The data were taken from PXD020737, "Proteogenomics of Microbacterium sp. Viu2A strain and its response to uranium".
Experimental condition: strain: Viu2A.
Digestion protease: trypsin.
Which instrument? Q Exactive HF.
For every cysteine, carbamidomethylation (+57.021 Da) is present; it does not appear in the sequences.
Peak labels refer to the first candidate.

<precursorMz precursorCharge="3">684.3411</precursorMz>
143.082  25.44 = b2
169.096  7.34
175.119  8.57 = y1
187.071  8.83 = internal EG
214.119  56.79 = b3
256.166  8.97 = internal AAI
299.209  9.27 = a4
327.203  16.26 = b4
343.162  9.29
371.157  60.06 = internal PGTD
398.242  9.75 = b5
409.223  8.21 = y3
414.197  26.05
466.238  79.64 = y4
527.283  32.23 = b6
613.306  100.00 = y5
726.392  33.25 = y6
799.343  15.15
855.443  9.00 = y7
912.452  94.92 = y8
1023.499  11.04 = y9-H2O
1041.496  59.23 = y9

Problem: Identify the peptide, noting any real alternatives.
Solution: AAAIAEPGTDIEGELFGFSR - very strong, 99%

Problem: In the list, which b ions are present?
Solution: b2, b3, b4, b5 and b6.

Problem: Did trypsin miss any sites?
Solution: Count: 0.

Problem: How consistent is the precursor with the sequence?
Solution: The mass error is +0.4 ppm, as the calculated m/z is 684.3409.